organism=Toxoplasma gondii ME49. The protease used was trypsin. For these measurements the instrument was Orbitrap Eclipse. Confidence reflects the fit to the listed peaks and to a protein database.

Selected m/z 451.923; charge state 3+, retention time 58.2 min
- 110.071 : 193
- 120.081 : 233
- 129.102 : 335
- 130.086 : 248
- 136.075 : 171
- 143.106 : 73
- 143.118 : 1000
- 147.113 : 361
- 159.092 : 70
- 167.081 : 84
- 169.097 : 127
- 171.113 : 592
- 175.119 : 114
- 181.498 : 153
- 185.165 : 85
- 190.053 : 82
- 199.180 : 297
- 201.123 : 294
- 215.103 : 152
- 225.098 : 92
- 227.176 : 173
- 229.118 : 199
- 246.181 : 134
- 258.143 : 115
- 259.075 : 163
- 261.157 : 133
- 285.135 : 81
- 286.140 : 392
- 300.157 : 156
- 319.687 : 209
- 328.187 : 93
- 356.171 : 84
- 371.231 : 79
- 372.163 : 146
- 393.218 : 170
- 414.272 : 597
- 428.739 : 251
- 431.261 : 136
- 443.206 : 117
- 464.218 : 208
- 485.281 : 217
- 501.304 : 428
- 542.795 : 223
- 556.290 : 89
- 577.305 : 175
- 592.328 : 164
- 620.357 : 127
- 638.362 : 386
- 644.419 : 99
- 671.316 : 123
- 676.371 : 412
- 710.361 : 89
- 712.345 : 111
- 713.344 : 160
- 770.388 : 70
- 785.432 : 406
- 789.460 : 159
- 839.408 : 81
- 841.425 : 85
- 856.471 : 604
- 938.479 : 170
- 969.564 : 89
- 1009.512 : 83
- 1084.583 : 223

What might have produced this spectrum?
VAVDIAFHSPAVK [0.99]

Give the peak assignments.
147.113 (y1) | 246.181 (y2) | 414.272 (y4) | 501.304 (y5) | 638.362 (y6) | 319.687 (y6^2) | 785.432 (y7) | 393.218 (y7^2) | 856.471 (y8) | 428.739 (y8^2) | 969.564 (y9) | 485.281 (y9^2) | 1084.583 (y10) | 542.795 (y10^2) | 592.328 (y11^2) | 171.113 (b2) | 129.102 (y1-18) | 130.086 (y1-17) | 620.357 (y6-18) | 143.118 (a2) | 169.097 (PA internal) | 201.123 (DI-28 internal) | 215.103 (VD internal) | 225.098 (HS internal) | 229.118 (DI internal) | 285.135 (FH internal) | 286.140 (AVD internal) | 300.157 (DIA internal) | 328.187 (VDI internal) | 356.171 (AFH internal) | 443.206 (AFHS internal) | 110.071 (imm. H) | 120.081 (imm. F)
Likely co-fragmented peptide: LLVIGMEK (2+, m/z 451.77): 227.176 (b2) | 464.218 (y4) | 577.305 (y5) | 676.371 (y6) | 789.460 (y7)